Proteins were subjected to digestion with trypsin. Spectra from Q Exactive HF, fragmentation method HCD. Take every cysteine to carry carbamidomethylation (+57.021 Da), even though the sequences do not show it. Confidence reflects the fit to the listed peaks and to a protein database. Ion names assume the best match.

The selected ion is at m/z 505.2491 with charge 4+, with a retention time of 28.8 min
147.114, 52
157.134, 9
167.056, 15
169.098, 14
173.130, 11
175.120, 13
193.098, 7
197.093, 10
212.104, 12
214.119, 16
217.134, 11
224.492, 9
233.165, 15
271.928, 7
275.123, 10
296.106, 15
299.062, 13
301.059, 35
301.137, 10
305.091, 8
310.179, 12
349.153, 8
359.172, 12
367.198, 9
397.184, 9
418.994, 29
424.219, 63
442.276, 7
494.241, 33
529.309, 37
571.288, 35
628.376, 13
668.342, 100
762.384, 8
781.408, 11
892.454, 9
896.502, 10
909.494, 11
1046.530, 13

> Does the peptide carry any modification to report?
Negative.

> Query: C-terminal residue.
It is lysine (K).

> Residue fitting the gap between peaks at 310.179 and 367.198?
The separation is 57.019, consistent with glycine (G) at residue mass 57.021.

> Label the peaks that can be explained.
y1 at 147.114, b2-NH3 at 197.093, b2 at 214.119, HH internal at 275.123, y2 at 310.179, YNA internal at 349.153, PFGG internal at 359.172, y3 at 367.198, y4 at 424.219, y5 at 571.288, y6 at 668.342, y8-NH3 at 892.454

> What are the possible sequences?
VNCYNALHHQLPFGGYK [confident]

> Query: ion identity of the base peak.
Ion: y6. m/z: 668.342. Corresponds to the last 6 residues (PFGGYK), charge 1+.

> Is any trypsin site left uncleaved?
No missed cleavages.

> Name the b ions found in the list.
b2.